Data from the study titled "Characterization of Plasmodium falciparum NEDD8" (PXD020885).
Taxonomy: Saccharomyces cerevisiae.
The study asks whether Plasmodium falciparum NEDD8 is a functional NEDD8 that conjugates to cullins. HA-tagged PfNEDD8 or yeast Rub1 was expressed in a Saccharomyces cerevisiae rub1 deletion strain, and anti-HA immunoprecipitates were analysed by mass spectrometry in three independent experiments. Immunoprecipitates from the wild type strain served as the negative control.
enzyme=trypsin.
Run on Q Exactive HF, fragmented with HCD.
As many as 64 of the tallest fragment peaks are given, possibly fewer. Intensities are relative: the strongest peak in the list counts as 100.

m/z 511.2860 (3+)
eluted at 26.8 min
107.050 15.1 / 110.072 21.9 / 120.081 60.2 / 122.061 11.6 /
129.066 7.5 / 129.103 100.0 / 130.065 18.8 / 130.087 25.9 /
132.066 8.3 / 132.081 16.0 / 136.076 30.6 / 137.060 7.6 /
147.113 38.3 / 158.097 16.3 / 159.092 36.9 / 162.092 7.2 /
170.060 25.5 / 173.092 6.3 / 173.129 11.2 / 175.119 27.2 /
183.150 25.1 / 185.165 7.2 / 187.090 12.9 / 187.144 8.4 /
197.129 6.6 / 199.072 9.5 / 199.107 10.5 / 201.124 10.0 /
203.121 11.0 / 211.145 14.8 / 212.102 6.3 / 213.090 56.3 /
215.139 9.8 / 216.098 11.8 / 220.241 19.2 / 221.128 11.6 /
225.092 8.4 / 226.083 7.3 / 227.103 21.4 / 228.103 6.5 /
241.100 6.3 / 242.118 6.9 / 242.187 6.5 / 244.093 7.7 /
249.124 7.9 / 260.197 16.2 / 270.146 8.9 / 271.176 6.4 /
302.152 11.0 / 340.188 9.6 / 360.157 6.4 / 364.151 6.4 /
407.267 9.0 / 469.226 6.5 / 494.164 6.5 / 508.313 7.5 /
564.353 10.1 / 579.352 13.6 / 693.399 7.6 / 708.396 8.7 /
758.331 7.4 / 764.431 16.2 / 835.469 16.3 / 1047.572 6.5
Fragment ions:
  147.113 y1 +K
  260.197 y2 +L
  407.267 y3 +F
  508.313 y4 +T
  579.352 y5 +A
  708.396 y6 +E
  1047.572 y9 +PEL
  244.093 b2 +NE
  129.103 y1-H2O
  130.087 y1-NH3
  242.187 y2-H2O
  226.083 b2-H2O
  216.098 a2
  340.188 PEL internal
  120.081 F immonium
Ranking:
- NELKPELEATFLK, probability 99%
Theoretical neutral mass: 1530.8294 Da
Cleavages seen: 8 of 12
Residues the ladder does not order: N1-E2, L3-K4, P5-L7